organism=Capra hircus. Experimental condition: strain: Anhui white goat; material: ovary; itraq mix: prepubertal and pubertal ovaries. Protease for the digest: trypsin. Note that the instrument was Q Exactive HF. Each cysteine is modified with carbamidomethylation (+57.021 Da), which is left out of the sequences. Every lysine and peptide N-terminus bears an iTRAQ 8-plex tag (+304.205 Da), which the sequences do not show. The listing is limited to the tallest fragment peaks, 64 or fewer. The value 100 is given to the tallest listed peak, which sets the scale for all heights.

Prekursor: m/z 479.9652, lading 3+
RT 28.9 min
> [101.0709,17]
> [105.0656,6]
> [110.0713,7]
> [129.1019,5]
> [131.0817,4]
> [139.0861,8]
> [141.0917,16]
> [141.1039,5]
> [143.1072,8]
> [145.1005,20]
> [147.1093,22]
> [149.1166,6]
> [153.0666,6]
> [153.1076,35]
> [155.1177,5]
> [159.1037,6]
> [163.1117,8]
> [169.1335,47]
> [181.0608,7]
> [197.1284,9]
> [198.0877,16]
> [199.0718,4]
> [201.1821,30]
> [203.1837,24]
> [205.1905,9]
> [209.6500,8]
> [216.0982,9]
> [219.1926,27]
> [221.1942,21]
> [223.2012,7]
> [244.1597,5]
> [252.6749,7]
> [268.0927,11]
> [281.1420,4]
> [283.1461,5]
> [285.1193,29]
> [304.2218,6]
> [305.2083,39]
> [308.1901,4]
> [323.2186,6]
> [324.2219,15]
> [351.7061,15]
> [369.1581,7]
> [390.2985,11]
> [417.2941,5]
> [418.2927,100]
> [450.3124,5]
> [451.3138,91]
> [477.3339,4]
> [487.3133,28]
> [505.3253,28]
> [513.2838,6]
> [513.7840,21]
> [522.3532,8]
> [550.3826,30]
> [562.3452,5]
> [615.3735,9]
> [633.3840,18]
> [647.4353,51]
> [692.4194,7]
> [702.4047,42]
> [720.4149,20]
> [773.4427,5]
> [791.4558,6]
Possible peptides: {"ISQSAPVK": "99%"}
Chemical formula: C50[13C]14H112N16[15N]2O18
Precursor error: -5.2 ppm
Neutral mass: 1436.874 Da
What each peak is:
- 451.31: y1
- 550.38: y2
- 647.44: y3
- 324.22: y3²⁺
- 418.29: b1
- 505.33: b2
- 633.38: b3
- 720.41: b4
- 791.46: b5
- 487.31: b2-H2O
- 615.37: b3-H2O
- 702.40: b4-H2O
- 773.44: b5-H2O
- 390.30: a1
- 477.33: a2
- 692.42: a4
- 169.13: int PV-CO
- 197.13: int PV
- 198.09: int SQ-H2O
- 216.10: int SQ
- 101.07: immonium Q
- 305.21: whole tag